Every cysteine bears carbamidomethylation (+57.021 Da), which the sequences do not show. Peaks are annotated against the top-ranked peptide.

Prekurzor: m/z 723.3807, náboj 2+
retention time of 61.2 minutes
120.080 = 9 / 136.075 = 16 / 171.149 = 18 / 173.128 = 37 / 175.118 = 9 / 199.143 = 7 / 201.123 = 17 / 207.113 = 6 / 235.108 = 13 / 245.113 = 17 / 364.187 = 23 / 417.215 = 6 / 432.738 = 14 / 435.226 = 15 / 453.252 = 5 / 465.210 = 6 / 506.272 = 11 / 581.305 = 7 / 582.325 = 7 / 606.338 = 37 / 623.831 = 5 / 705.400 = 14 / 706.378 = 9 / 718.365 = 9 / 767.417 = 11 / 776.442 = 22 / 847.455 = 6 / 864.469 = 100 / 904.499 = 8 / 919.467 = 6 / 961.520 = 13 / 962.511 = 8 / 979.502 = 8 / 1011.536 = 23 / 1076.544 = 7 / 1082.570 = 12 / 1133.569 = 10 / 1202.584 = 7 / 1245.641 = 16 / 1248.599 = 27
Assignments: {"y7": 767.417, "y8 +P": 864.469, "y8²⁺": 432.738, "y9 +F": 1011.536, "y9²⁺": 506.272, "y10 +A": 1082.570, "y11 +Y": 1245.641, "b2 +TV": 201.123, "b3 +Y": 364.187, "b4 +A": 435.226, "b4-H2O": 417.215, "a2": 173.128, "internal YA-CO": 207.113, "internal YA": 235.108, "internal PGQGIQ": 581.305, "F immonium": 120.080, "Y immonium": 136.075}
Suggested sequence: TVYAFPGQGIQHK (99%)
Modifications: none | Calculated monoisotopic mass: 1444.7463 Da | Mass error: +0.4 ppm | Explained intensity: 56% | Bond coverage: 5 of 12 | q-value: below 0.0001 | Protein match: Probable fatty acid synthase Fas (Fatty acid synthetase) (fas, P95029) | Protein's organism: Mycobacterium tuberculosis | Stretches of unproven order: T1-V2, G7-K13
Apparently also in the isolation window: VVDGDGQAVGGAFVR [z=2] - y1 175.118, b2 199.143, y6 606.338, y7 705.400, y8 776.442, y9 904.499, y10 961.520, y11 1076.544, y12 1133.569, y13 1248.599

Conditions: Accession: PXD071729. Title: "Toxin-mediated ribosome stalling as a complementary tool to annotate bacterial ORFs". The sample was taken from Mycobacterium tuberculosis H37Rv. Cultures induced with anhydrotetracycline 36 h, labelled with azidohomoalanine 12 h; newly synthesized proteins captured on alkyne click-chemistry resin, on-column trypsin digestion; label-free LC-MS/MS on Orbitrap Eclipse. Protease used: trypsin. MS/MS acquired on Orbitrap Eclipse.